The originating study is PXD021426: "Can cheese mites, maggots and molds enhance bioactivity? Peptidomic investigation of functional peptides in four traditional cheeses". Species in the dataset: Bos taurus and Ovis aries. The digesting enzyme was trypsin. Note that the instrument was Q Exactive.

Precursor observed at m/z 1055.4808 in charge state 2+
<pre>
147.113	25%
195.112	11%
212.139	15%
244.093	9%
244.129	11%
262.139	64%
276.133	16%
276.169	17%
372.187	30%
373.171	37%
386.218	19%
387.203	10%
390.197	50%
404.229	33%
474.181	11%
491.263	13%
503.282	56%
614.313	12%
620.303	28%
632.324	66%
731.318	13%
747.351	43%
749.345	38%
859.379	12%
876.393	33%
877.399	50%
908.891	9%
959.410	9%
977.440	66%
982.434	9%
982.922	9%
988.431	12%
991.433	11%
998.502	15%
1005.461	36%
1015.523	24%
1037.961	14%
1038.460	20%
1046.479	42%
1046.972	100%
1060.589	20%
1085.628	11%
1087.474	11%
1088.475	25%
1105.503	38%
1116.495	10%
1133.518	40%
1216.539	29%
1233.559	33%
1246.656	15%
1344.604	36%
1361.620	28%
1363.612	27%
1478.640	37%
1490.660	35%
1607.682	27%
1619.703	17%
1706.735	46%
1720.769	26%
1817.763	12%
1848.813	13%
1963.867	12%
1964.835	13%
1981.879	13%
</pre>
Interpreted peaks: 147.113 (y1), 262.139 (y2), 390.197 (y3), 503.282 (y4), 632.324 (y5), 747.351 (y6), 876.393 (y7), 977.440 (y8), 1105.503 (y9), 1233.559 (y10), 1361.620 (y11), 1490.660 (y12), 1619.703 (y13), 1706.735 (y14), 991.433 (y16 2+), 276.169 (b2), 404.229 (b3), 491.263 (b4), 620.303 (b5), 749.345 (b6), 877.399 (b7), 1005.461 (b8), 1133.518 (b9), 1363.612 (b11), 1478.640 (b12), 1607.682 (b13), 1720.769 (b14), 1848.813 (b15), 1963.867 (b16), 982.434 (b16 2+), 244.129 (y2-H2O), 372.187 (y3-H2O), 373.171 (y3-NH3), 614.313 (y5-H2O), 1088.475 (y9-NH3), 1817.763 (y15-NH3), 908.891 (y15-H2O 2+), 1964.835 (y16-NH3), 982.922 (y16-NH3 2+), 386.218 (b3-H2O), 387.203 (b3-NH3), 988.431 (b8-NH3), 1116.495 (b9-NH3), 1046.479 (precursor-H2O 2+), 1046.972 (precursor-NH3 2+), 244.093 (internal-QD), 276.133 (internal-FQ), 474.181 (internal-QSEE)
Match: KFQSEEQQQTEDELQDK
Probability correct: 0.99
Modifications: none; Intensity explained: 84%; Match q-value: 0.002; Neutral mass: 2108.947 Da; Peptide ends: one end was not made by the enzyme